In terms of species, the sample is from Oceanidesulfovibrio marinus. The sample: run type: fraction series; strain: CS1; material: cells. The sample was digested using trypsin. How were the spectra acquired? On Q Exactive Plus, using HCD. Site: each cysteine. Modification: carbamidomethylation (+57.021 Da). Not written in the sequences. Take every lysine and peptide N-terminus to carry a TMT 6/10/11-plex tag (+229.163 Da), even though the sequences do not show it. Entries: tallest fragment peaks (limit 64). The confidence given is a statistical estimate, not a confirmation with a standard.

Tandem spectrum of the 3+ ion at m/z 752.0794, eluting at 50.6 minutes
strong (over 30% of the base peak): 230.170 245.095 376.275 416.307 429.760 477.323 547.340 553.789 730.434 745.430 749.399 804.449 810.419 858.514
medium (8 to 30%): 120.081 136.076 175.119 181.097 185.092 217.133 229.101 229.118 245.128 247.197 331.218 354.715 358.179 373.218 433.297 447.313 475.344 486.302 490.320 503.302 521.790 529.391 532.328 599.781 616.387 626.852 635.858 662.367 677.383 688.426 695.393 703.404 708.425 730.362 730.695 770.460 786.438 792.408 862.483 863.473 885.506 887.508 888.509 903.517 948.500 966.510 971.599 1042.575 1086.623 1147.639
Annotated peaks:
y1	376.28
y2	477.32
y3	695.39
y4	810.42
y6	966.51
b1	331.22
b3	503.30
b4	616.39
b5	745.43
b6	858.51
b7	971.60
b8	1086.62
y3-H2O	677.38
y4-H2O	792.41
y6-H2O	948.50
cleaved tag	230.17
Best match: TTALEILDTTGVDW(diox)TK (90%)
Formula: C94[13C]8H166N20[15N]2O34
Precursor mass error: +0.8 ppm
Bonds covered: 12 of 15